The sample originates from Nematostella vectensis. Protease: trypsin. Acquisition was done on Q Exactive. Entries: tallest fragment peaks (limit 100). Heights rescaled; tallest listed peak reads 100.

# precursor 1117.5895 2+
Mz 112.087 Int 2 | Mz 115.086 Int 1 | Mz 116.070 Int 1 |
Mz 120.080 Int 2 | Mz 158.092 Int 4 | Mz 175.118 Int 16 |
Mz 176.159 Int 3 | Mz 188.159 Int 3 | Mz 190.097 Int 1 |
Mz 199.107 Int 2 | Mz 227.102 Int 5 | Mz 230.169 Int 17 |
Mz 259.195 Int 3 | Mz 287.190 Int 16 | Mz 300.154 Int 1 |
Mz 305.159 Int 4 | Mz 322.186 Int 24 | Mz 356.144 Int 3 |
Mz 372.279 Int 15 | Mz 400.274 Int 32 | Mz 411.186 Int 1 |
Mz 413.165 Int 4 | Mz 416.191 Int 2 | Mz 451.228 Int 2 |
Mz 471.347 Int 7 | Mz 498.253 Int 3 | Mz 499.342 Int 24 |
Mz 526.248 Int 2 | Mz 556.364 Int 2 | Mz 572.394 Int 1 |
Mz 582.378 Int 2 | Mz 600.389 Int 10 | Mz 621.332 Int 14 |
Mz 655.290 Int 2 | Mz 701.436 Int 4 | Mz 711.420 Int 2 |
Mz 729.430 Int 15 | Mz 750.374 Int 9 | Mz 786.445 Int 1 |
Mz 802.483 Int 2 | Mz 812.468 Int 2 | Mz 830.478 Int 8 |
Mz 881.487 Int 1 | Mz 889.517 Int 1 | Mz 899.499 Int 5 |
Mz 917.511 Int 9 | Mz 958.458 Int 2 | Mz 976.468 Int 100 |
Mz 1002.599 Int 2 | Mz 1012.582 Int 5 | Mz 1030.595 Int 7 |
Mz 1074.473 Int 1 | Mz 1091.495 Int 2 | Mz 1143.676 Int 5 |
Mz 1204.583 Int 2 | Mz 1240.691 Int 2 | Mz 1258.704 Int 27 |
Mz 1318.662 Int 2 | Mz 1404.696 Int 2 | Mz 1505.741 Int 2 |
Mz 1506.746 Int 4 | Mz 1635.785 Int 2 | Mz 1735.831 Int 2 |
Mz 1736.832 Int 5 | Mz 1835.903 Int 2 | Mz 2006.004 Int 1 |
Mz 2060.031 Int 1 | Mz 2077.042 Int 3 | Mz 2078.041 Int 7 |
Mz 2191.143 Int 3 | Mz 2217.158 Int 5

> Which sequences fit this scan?
1. [TMT6plex]-GLVTETSLLDPEEGIEFR: 0.99

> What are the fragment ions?
Imm-R-NH3 at 112.087 | Imm-F at 120.080 | y1-NH3 at 158.092 | y1 at 175.118 | int(PE-CO) at 199.107 | int(PE) at 227.102 | whole tag at 230.169 | a1 at 259.195 | b1 at 287.190 | int(EGI) at 300.154 | y2-NH3 at 305.159 | y2 at 322.186 | int(PEE) at 356.144 | a2 at 372.279 | b2 at 400.274 | int(PEEG) at 413.165 | y3 at 451.228 | a3 at 471.347 | b3 at 499.342 | int(PEEGI) at 526.248 | a4 at 572.394 | b4-H2O at 582.378 | b4 at 600.389 | y5 at 621.332 | int(PEEGIE) at 655.290 | a5 at 701.436 | b5-H2O at 711.420 | b5 at 729.430 | y6 at 750.374 | a6 at 802.483 | b6-H2O at 812.468 | b6 at 830.478 | a7 at 889.517 | b7-H2O at 899.499 | b7 at 917.511 | y8-H2O at 958.458 | y8 at 976.468 | a8 at 1002.599 | b8-H2O at 1012.582 | b8 at 1030.595 | y9-NH3 at 1074.473 | y9 at 1091.495 | b9 at 1143.676 | y10 at 1204.583 | b10-H2O at 1240.691 | b10 at 1258.704 | y12 at 1404.696 | y13 at 1505.741 | y15 at 1735.831

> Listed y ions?
y1, y2, y3, y5, y6, y8, y9, y10, y12, y13 and y15.